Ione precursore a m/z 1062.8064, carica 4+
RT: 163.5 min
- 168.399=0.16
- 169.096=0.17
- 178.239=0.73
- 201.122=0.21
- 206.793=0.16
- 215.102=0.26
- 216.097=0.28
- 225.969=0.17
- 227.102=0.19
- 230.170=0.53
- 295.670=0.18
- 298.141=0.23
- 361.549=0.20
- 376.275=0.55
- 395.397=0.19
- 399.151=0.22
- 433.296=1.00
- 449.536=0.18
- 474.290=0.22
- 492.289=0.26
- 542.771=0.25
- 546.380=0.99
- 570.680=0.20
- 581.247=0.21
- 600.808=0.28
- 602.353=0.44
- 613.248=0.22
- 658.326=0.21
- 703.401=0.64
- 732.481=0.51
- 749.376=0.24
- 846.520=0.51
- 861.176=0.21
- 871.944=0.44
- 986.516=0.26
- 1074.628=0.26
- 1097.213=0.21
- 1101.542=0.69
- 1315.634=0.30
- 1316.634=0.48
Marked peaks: 433.296 y2, 546.380 y3, 1101.542 b8, 703.401 b4, 376.275 y1, 230.170 intact tag, 732.481 y5, 846.520 y6, 1316.634 b10 isotope, 602.353 b3, 1315.634 b10, 216.097 internal TN, 1074.628 y8, 986.516 b7, 215.102 internal DV, 298.141 internal EPA, 474.290 b2, 399.151 internal PDAD, 613.248 internal PDADVD, 201.122 internal VT, 227.102 internal EP, 169.096 internal PA
Suggested sequence: (+229.16)-MIQTPDADVDVTNIIQADEPAAFSTSTLDLNSVLGK(+229.16)
Posterior probability: 90%
Other candidates: none
Chemical formula: C179[13C]8H305N43[15N]2O64S
Calculated mass: 4247.1925 Da
Mass error: +0.9 ppm
Bond coverage: 12 of 35
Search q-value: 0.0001
Protein: Aminoacyl tRNA synthase complex-interacting multifunctional protein 2 (AIMP2, A0ABI7WM67)
Location: 79-114
Taxon: Felis catus

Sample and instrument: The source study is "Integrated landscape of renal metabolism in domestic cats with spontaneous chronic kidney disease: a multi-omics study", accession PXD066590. Sample from Felis catus. Experimental condition: material: kidney cortex. Cleaved with trypsin. The data come from Orbitrap Fusion Lumos.